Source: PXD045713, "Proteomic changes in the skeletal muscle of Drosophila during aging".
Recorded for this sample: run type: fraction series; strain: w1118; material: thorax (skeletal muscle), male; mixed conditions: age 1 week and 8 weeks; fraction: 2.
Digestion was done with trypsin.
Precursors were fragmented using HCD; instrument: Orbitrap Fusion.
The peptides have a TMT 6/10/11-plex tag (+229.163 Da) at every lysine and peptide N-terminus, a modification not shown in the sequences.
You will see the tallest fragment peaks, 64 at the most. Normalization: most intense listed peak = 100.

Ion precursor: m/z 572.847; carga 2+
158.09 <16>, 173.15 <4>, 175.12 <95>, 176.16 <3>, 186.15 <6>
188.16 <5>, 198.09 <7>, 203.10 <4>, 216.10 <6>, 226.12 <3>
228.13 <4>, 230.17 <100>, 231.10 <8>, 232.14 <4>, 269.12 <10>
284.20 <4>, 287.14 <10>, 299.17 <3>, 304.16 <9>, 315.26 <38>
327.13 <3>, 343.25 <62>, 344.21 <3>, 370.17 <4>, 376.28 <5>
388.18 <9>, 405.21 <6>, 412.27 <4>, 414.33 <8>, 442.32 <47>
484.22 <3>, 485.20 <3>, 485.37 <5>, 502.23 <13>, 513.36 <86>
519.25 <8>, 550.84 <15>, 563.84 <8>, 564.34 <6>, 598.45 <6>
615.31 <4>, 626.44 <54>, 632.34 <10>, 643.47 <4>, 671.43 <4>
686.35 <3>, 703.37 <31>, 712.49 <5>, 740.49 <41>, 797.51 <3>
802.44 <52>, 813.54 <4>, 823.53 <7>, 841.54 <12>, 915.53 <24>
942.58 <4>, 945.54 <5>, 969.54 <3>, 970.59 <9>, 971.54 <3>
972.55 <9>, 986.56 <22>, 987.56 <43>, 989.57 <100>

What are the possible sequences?
LVALNTER (prob. 0.99)

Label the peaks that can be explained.
y_1: 175.12
y_2: 304.16
y_3: 405.21
y_4: 519.25
y_5: 632.34
y_6: 703.37
y_7: 802.44
b_1: 343.25
b_2: 442.32
b_3: 513.36
b_4: 626.44
b_5: 740.49
b_6: 841.54
b_7: 970.59
y_1-NH3: 158.09
y_2-NH3: 287.14
y_3-NH3: 388.18
y_4-NH3: 502.23
y_5-NH3: 615.31
y_6-NH3: 686.35
b_6-H2O: 823.53
a_1: 315.26
a_2: 414.33
a_3: 485.37
a_4: 598.45
a_5: 712.49
a_6: 813.54
a_7: 942.58
parent-H2O++: 563.84
parent-NH3++: 564.34
int(NT-H2O): 198.09
int(TE-CO): 203.10
int(NT): 216.10
int(LN): 228.13
int(TE): 231.10
int(VAL): 284.20
int(ALN): 299.17
cleaved tag: 230.17

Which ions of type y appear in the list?
y1, y2, y3, y4, y5, y6 and y7.